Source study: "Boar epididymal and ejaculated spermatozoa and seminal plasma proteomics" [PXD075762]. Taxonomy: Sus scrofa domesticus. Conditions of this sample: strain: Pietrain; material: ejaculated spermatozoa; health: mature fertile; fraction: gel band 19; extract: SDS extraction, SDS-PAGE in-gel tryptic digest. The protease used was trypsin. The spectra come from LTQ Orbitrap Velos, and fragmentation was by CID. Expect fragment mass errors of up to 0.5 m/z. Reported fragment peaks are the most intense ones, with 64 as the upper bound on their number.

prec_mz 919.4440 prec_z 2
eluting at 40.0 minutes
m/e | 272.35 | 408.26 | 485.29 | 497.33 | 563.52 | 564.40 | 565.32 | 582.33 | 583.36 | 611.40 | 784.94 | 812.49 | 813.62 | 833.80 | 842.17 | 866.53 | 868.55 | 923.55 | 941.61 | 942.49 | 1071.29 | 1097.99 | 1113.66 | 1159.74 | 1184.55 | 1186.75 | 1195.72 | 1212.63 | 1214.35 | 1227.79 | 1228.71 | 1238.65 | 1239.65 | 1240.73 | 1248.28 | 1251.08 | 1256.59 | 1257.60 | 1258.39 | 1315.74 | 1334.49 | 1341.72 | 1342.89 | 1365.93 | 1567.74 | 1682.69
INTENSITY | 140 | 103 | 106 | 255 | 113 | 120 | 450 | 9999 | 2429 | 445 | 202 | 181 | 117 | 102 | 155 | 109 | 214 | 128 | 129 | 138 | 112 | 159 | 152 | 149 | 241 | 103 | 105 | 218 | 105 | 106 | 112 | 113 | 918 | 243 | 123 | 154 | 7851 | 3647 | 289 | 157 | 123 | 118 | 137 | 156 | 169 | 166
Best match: RNPEPW[+31.9898]ETVDPNVPR 0.75; else anything else 0.25
Measured neutral mass: 1836.873 Da
Peak labels:
- y5, 582.33
- b10, 1256.59
- b10 isotope, 1257.60
- y5 isotope, 583.36
- b10-NH3, 1239.65
- y5-NH3, 565.32
- b4, 497.33
- b10-NH3 isotope, 1240.73